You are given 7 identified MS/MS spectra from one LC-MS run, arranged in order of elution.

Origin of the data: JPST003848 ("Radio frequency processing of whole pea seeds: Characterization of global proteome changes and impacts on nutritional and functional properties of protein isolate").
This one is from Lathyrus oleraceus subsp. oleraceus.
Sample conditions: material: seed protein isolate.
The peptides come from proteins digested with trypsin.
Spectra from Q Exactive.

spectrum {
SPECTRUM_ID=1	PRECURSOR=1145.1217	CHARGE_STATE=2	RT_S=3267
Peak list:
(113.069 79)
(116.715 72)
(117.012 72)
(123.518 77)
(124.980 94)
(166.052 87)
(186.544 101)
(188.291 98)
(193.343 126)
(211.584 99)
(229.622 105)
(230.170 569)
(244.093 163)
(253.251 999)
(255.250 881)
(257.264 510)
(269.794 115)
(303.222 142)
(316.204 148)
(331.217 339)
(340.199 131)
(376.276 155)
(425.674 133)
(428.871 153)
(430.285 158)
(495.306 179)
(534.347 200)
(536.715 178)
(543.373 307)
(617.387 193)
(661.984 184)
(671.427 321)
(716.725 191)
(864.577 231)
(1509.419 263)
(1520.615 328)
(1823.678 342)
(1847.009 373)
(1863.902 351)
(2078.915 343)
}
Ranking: {"(+229.16)-TVLQFSSSSSSSQSLSAK(+229.16)": "90%"}
Modified residues: a TMT 6/10/11-plex tag on the N-terminus and a TMT 6/10/11-plex tag on K18; Error: +1.0 ppm; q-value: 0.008; From protein: Eukaryotic translation initiation factor 3 subunit F (KIW84_053718, A0A9D4WTV4)
Annotation: 230.170 (whole tag) | 303.222 (a1) | 331.217 (b1) | 376.276 (y1) | 430.285 (b2) | 534.347 (y3) | 543.373 (b3) | 671.427 (b4)

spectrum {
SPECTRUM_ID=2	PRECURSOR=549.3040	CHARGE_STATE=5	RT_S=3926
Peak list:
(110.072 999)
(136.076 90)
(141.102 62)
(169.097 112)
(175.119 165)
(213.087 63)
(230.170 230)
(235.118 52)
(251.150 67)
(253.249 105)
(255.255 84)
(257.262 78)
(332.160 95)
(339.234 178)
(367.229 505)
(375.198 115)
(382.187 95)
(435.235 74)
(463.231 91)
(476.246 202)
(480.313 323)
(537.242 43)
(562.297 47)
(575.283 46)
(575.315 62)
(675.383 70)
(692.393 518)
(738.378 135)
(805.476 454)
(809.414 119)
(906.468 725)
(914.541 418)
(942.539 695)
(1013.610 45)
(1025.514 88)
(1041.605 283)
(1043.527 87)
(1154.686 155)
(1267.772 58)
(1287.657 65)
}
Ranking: {"(+229.16)-HIPDLHVLISTPFHPAYVTAER": "99%"}
Modified residues: a TMT 6/10/11-plex tag on the N-terminus; Error: -0.7 ppm; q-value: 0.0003; From protein: Formate dehydrogenase, mitochondrial (KIW84_011478, A0A9D5BF11)
Annotation: 110.072 (immonium H) | 136.076 (immonium Y) | 141.102 (int. PA-CO) | 169.097 (int. PA) | 175.119 (y1) | 213.087 (int. PD) | 230.170 (whole tag) | 235.118 (int. HP) | 251.150 (int. LH) | 332.160 (int. PAY) | 339.234 (a1) | 367.229 (b1) | 375.198 (y3) | 382.187 (int. PFH) | 463.231 (int. PDLH) | 476.246 (y4) | 480.313 (b2) | 562.297 (int. PDLHV) | 575.315 (y5) | 675.383 (int. PDLHVL) | 692.393 (b4) | 738.378 (y6) | 805.476 (b5) | 809.414 (y7) | 906.468 (y8) | 914.541 (a6) | 942.539 (b6) | 1013.610 (a7) | 1025.514 (y9-H2O) | 1041.605 (b7) | 1043.527 (y9) | 1154.686 (b8) | 1267.772 (b9) | 1287.657 (y11)

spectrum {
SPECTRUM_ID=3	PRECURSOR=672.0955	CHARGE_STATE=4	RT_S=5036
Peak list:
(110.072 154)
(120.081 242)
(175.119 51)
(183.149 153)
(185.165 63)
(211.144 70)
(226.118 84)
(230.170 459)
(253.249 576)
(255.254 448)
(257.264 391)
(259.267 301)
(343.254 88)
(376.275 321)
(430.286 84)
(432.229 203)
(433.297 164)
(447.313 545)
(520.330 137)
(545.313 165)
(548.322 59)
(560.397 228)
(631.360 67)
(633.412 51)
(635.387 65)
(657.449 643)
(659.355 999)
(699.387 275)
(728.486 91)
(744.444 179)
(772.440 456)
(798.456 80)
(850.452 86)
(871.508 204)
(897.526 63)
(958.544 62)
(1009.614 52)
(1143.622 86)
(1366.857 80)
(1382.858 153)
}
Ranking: {"[+229.1629]-SDLNIVSNASC[+45.9877]TTNC[+45.9877]LAPLAK[+229.1629]": "90%"}
Annotation: 183.149 (int. PL-CO) | 211.144 (int. PL) | 230.170 (whole tag) | 376.275 (y1) | 430.286 (y2-NH3) | 432.229 (b2) | 447.313 (y2) | 545.313 (b3) | 560.397 (y3) | 631.360 (a4) | 657.449 (y4) | 659.355 (b4) | 728.486 (y5) | 744.444 (a5) | 772.440 (b5) | 871.508 (b6) | 958.544 (b7) | 1143.622 (b9)

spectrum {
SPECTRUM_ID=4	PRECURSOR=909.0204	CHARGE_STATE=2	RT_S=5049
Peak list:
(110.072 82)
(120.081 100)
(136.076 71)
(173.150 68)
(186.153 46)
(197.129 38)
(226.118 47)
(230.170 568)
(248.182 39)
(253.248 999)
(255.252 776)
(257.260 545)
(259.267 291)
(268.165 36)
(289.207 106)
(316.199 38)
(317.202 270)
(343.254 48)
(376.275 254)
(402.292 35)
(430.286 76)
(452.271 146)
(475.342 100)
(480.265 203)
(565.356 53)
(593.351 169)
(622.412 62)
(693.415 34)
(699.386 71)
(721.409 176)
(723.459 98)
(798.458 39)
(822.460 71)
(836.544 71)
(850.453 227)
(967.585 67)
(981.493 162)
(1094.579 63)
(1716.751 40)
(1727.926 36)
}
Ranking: {"(+229.16)-SYLQEMLTFVK(+229.16)": "99%"}
Modified residues: a TMT 6/10/11-plex tag on the N-terminus and a TMT 6/10/11-plex tag on K11; Error: +2.9 ppm; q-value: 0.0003; From protein: Cytochrome b-c1 complex subunit 7 (KIW84_060807, A0A9D4W0N2)
Annotation: 120.081 (immonium F) | 136.076 (immonium Y) | 230.170 (whole tag) | 289.207 (a1) | 317.202 (b1) | 376.275 (y1) | 452.271 (a2) | 475.342 (y2) | 480.265 (b2) | 565.356 (a3) | 593.351 (b3) | 622.412 (y3) | 693.415 (a4) | 721.409 (b4) | 723.459 (y4) | 822.460 (a5) | 836.544 (y5) | 850.453 (b5) | 967.585 (y6) | 981.493 (b6) | 1094.579 (b7)

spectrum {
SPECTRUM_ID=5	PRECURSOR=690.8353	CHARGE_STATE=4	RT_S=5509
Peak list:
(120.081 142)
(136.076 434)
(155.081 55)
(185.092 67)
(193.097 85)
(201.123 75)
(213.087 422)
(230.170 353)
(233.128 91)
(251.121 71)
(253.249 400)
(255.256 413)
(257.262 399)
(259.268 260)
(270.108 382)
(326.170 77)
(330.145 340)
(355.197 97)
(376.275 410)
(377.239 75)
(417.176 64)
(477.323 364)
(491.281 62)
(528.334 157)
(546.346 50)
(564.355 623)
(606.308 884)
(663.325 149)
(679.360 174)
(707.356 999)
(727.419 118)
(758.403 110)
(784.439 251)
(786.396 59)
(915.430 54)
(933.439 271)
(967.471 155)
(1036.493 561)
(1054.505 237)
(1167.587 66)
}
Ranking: {"[+229.1629]-FGGDTPYSIMFGPDIC[+45.9877]GYSTK[+229.1629]": "90%"}
From protein: Calreticulin (KIW84_064128, A0A9D4WAS3)
Annotation: 120.081 (immonium F) | 136.076 (immonium Y) | 155.081 (int. GP) | 185.092 (int. PD-CO) | 201.123 (int. SI) | 213.087 (int. PD) | 230.170 (whole tag) | 270.108 (int. GPD) | 326.170 (int. PDI) | 376.275 (y1) | 377.239 (b1) | 417.176 (int. FGPD) | 477.323 (y2) | 491.281 (b3) | 546.346 (y3-H2O) | 564.355 (y3) | 606.308 (b4) | 679.360 (a5) | 707.356 (b5) | 727.419 (y4) | 784.439 (y5) | 786.396 (b6-H2O) | 915.430 (y6-H2O) | 933.439 (y6) | 967.471 (b7) | 1036.493 (b8-H2O) | 1054.505 (b8) | 1167.587 (b9)

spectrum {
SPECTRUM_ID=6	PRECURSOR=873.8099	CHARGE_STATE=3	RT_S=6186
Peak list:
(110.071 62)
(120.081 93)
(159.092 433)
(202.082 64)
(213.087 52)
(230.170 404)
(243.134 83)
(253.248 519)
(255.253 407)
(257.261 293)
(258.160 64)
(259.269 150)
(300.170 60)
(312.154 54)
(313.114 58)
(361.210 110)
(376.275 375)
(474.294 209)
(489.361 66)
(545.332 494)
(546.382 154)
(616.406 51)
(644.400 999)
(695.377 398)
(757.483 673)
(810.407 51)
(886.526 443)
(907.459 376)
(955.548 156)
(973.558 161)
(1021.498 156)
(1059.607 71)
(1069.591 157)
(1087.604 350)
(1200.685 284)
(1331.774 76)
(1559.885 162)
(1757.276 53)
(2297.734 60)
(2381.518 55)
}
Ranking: {"[+229.1629]-MLAVLESNILWVNPDC[+45.9877]GLK[+229.1629]": "90%"}
From protein: 5-methyltetrahydropteroyltriglutamate--homocysteine S-methyltransferase (KIW84_053235, A0A9D4WS68)
Annotation: 159.092 (immonium W) | 202.082 (int. SN) | 213.087 (int. PD) | 230.170 (whole tag) | 243.134 (int. LE) | 300.170 (int. LW) | 361.210 (b1) | 376.275 (y1) | 474.294 (b2) | 489.361 (y2) | 545.332 (b3) | 546.382 (y3) | 616.406 (a4) | 644.400 (b4) | 695.377 (y4) | 757.483 (b5) | 810.407 (y5) | 886.526 (b6) | 907.459 (y6) | 955.548 (b7-H2O) | 973.558 (b7) | 1021.498 (y7) | 1059.607 (a8) | 1069.591 (b8-H2O) | 1087.604 (b8) | 1200.685 (b9)

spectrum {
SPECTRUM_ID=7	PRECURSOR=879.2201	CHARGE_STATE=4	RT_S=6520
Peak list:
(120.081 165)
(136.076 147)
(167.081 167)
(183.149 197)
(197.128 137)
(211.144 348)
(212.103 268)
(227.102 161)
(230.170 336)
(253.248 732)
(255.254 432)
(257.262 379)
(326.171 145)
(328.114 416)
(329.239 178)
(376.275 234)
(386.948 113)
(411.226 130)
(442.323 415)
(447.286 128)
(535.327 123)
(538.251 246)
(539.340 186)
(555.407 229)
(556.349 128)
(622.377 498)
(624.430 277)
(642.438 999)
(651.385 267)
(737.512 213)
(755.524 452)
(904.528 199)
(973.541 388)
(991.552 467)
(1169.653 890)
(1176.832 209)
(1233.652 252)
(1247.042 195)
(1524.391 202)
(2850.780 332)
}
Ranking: {"[+229.1629]-VLLSIC[+45.9877]SLLTDPNPDDPLVPEIAHM[+15.9949]YK[+229.1629]": "90%"}
Annotation: 136.076 (immonium Y) | 230.170 (whole tag) | 326.171 (int. DPL) | 328.114 (int. PDD) | 329.239 (b1) | 376.275 (y1) | 411.226 (int. PEIA) | 442.323 (b2) | 538.251 (int. PDDPL) | 539.340 (y2) | 555.407 (b3) | 622.377 (y3-CH4SO) | 624.430 (b4-H2O) | 642.438 (b4) | 737.512 (b5-H2O) | 755.524 (b5) | 904.528 (b6) | 973.541 (b7-H2O) | 991.552 (b7) | 1169.653 (y8-CH4SO) | 1233.652 (y8)